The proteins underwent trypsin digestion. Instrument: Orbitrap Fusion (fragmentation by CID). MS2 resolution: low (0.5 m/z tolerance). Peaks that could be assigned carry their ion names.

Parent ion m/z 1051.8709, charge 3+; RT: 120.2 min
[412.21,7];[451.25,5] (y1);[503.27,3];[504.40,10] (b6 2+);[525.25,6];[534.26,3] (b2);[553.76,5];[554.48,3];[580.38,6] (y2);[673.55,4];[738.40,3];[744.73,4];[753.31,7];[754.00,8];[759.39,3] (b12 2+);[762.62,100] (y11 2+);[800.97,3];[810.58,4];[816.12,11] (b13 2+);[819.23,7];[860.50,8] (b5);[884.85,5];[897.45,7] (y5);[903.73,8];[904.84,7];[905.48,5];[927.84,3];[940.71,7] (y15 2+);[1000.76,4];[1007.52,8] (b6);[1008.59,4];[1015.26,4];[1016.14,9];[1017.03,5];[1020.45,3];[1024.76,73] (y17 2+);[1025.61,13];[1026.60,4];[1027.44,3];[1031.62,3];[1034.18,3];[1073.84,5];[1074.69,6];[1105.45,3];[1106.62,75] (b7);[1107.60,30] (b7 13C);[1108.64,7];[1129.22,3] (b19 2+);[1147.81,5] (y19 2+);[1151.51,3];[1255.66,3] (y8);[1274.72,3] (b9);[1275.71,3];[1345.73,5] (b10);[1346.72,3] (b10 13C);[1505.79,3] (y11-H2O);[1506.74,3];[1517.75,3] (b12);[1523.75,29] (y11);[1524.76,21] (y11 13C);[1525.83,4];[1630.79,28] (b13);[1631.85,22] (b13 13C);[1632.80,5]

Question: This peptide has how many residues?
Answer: Its length is 24 residues.

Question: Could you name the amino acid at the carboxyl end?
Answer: K, that is, lysine.

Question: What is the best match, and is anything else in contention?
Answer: [TMTpro]-DNPTQFVPAAGDIPGNTQESTEEK[TMTpro], 99%

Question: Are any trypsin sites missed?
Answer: Missed sites: 0.

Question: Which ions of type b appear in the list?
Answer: b2, b5, b6, b7, b9, b10, b12, b13 and b19.

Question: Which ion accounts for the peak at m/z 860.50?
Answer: mz=860.50; ion=b5; description=the first 5 residues (DNPTQ), charge 1+

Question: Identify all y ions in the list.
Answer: y1, y2, y5, y8, y11, y15, y17 and y19.